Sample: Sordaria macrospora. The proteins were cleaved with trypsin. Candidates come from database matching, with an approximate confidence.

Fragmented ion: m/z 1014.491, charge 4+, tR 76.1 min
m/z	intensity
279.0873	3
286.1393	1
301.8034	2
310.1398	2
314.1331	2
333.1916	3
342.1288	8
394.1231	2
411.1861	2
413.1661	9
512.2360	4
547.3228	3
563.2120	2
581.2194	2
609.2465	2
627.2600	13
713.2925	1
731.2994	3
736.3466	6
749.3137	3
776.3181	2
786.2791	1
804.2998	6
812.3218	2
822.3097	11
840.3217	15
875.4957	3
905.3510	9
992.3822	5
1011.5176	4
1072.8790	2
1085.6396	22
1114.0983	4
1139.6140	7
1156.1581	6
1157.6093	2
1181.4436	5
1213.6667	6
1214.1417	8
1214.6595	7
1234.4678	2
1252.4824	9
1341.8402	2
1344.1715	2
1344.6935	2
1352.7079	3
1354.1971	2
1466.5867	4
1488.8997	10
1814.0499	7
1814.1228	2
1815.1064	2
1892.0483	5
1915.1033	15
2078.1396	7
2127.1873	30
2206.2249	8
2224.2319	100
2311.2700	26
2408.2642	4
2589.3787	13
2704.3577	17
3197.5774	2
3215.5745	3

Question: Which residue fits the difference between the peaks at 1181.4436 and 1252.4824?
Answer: The spacing of 71.0388 matches alanine (A), whose residue mass is 71.0371.

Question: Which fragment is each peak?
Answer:
286.1393,AVD internal
310.1398,PPD internal
314.1331,PDT internal
333.1916,y(2)
342.1288,PDE internal
394.1231,DYD internal
411.1861,PPDT internal
413.1661,PDEA internal
512.2360,PDEAV internal
547.3228,y(4)
563.2120,b(6)-18
581.2194,b(6)
627.2600,PDEAVD internal
812.3218,a(8)
822.3097,b(8)-18
840.3217,b(8)
875.4957,y(8)
1085.6396,y(10)
1156.1581,y(21)^2
1181.4436,b(11)
1213.6667,y(22)^2
1234.4678,b(12)-18
1252.4824,b(12)
1341.8402,y(12)
1344.1715,y(24)-17^2
1352.7079,y(24)^2
1466.5867,b(14)
1488.8997,y(13)
1814.0499,y(16)
1915.1033,y(17)
2127.1873,y(19)
2206.2249,y(20)-18
2224.2319,y(20)
2311.2700,y(21)
2408.2642,y(22)-18
2589.3787,y(23)
2704.3577,y(24)
3197.5774,y(29)-18
3215.5745,y(29)

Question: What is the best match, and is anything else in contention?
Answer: ATSSSM(ox)C(cam)VPDEAVDYDSPPDTPLDFKKPLGTGITLWK
Confidence: almost certain

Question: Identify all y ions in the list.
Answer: y2, y4, y8, y10, y12, y13, y16, y17, y19, y20, y21, y22, y23, y24 and y29.